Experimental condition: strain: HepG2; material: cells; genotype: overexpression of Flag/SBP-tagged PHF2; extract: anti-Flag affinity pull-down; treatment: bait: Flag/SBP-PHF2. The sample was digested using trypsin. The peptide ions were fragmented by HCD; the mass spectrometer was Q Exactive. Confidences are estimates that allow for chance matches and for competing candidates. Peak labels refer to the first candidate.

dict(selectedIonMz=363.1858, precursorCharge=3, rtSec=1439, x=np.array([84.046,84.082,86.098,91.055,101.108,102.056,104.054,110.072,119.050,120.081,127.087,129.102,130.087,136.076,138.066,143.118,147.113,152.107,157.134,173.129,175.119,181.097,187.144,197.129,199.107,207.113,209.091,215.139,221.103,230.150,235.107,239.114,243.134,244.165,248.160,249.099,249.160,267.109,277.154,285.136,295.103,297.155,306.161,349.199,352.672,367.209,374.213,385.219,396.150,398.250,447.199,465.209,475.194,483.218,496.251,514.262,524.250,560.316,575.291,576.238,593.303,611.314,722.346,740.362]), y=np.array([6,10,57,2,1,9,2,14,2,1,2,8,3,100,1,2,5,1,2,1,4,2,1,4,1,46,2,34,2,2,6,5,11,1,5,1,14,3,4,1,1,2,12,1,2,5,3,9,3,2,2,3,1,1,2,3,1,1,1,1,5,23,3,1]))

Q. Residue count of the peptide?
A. The peptide is 9 residues long.

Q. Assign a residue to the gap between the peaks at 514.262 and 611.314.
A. A difference of 97.052 is observed; it matches proline (P), residue mass 97.053.

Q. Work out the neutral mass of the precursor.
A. 1086.536 Da, which is the difference m/z − 1.00728 multiplied by 3.

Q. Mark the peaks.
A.
mz,ion
147.113,y1
248.160,y2
385.219,y3
514.262,y4
611.314,y5
306.161,y5^2
740.362,y6
235.107,b2
129.102,y1-H2O
130.087,y1-NH3
230.150,y2-H2O
367.209,y3-H2O
496.251,y4-H2O
593.303,y5-H2O
297.155,y5-H2O^2
722.346,y6-H2O
207.113,a2
215.139,internal-LE-CO
221.103,internal-HT-H2O
239.114,internal-HT
243.134,internal-LE
249.099,internal-EH-H2O
249.160,internal-YL-CO
267.109,internal-EH
277.154,internal-YL
465.209,internal-PEHT
84.046,immonium E-H2O
84.082,immonium K-NH3
86.098,immonium L/I
101.108,immonium K
102.056,immonium E
110.072,immonium H
136.076,immonium Y

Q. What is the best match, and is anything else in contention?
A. AYLEPEHTK (99%)

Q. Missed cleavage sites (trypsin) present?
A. Zero missed sites.

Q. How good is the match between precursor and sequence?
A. +0.9 ppm, based on a calculated m/z of 363.1855.